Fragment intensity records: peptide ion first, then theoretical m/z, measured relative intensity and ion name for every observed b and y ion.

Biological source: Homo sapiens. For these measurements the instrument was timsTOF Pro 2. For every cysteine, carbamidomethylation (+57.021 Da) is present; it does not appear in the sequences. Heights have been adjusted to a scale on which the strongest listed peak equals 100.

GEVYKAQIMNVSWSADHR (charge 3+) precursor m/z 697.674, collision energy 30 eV
286.140 51 b3
312.178 78 y2
386.180 100 y6++
429.696 72 y7++
445.243 69 b8++
449.203 21 b4
498.242 49 y4
510.763 69 b9++
585.274 53 y5
601.772 46 y10++
617.318 62 b11++
648.335 33 b6
658.314 47 y11++
757.862 59 y13++
771.353 55 y6
776.394 33 b7
797.390 31 b14++
858.385 66 y7
889.478 90 b8
903.441 27 y15++
952.975 57 y16++
957.454 33 y8
1020.518 49 b9
1071.497 48 y9
1134.561 33 b10

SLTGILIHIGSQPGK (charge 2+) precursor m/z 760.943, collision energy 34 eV
301.187 79 y3
429.246 90 y4
573.299 38 y6
585.361 100 b6
686.383 54 y7
698.445 66 b7
823.442 46 y8
936.526 66 y9
948.588 47 b9
1049.610 48 y10
1219.716 55 y12
1220.700 15 b12

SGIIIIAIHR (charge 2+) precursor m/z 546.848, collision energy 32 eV
371.229 33 b4
496.299 51 y4
609.383 59 y5
722.467 100 y6
835.551 40 y7

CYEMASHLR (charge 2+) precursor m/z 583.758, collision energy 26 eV
324.101 81 b2
453.144 100 b3
512.294 79 y4
583.331 70 y5
584.184 72 b4
655.221 81 b5
714.372 96 y6
843.414 59 y7
879.312 76 b7
992.396 55 b8

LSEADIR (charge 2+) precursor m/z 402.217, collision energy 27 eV
288.203 46 y2
401.203 41 b4
403.230 27 y3
474.267 44 y4
603.310 29 y5
690.342 100 y6

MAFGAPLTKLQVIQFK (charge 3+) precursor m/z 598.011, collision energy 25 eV
350.153 44 b3
407.175 43 b4
478.212 48 b5
515.791 54 b10++
634.392 26 y5
657.911 64 y11++
688.349 16 b7
693.429 49 y12++
721.940 76 y13++
749.926 54 b14++
795.474 100 y14++
830.993 75 y15++
875.535 47 y7
1003.630 7 y8

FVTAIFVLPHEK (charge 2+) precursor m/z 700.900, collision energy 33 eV
247.144 46 b2
348.192 50 b3
413.214 73 y3
419.229 45 b4
510.267 55 y4
532.313 100 b5
623.351 67 y5
679.381 41 b6
722.420 71 y6
778.450 39 b7
869.488 56 y7
982.572 52 y8
1053.609 30 y9
1154.657 22 y10

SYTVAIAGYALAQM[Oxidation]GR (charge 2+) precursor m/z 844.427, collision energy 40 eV
352.150 100 b3
451.219 64 b4
507.234 47 y4
522.256 75 b5
578.271 78 y5
635.340 52 b6
691.356 56 y6
706.377 50 b7
762.393 100 y7
763.398 52 b8
925.456 39 y8
926.462 42 b9
982.477 8 y9
1053.515 43 y10
1110.583 62 b11
1166.599 71 y11
1237.636 64 y12
1437.752 40 y14

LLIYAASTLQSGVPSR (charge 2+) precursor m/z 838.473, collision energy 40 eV
227.175 51 b2
340.259 50 b3
359.204 65 y3
458.272 64 y4
503.323 46 b4
515.294 29 y5
574.360 57 b5
602.326 35 y6
645.397 51 b6
730.384 60 y7
732.429 53 b7
833.477 16 b8
843.468 33 y8
944.516 23 y9
946.561 16 b9
1031.548 100 y10
1074.619 23 b10
1102.585 80 y11
1173.622 29 y12
1317.741 16 b13
1336.686 83 y13

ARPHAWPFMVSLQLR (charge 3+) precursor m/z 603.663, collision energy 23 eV
231.632 100 b4++
360.190 64 b6++
416.262 86 y3
462.257 44 b4
482.251 79 b8++
529.346 22 y4
533.294 25 b5
545.807 85 y9++
547.771 71 b9++
597.305 36 b10++
616.378 82 y5
638.847 62 y10++
640.821 69 b11++
674.366 71 y11++
715.446 57 y6
719.374 74 b6
761.393 19 b13++
791.422 34 y13++
846.487 76 y7
963.495 43 b8
993.555 32 y8
1090.608 19 y9
1094.535 50 b9
1276.687 54 y10

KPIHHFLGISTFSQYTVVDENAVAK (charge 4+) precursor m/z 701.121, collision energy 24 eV
317.218 36 y3
380.716 50 b6++
388.255 20 y4
423.222 68 y8++
472.756 50 y9++
476.298 54 b4
502.298 39 y5
523.280 39 y10++
565.827 19 b10++
604.812 38 y11++
616.351 43 b11++
631.341 55 y6
668.841 35 y12++
689.885 30 b12++
733.401 25 b13++
746.368 56 y7
797.430 47 b14++
836.415 54 y15++
845.436 100 y8
878.962 18 b15++
929.486 47 b16++
944.505 74 y9
979.020 51 b17++
1028.554 34 b18++
1045.552 45 y10
1243.129 44 b22++

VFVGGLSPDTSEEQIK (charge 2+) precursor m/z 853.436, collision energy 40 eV
346.213 46 b3
460.255 50 b5
517.298 100 y4
573.340 95 b6
660.372 47 b7
834.420 34 y7
949.447 52 y8
1046.500 77 y9
1133.532 54 y10
1360.659 22 y13

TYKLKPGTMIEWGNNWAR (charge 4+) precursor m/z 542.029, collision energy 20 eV
246.156 52 y2
432.235 85 y3
452.215 49 y7++
510.781 60 b9++
546.278 43 y4
567.323 40 b10++
573.278 53 y9++
631.844 100 b11++
660.321 41 y5
717.343 12 y6
724.884 40 b12++
753.395 40 b13++
810.416 64 b14++
867.438 31 b15++
903.422 40 y7
1032.465 22 y8

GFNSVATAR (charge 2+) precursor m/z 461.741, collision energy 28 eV
347.204 37 y3
406.172 43 b4
418.241 55 y4
517.309 49 y5
604.341 51 y6
718.384 100 y7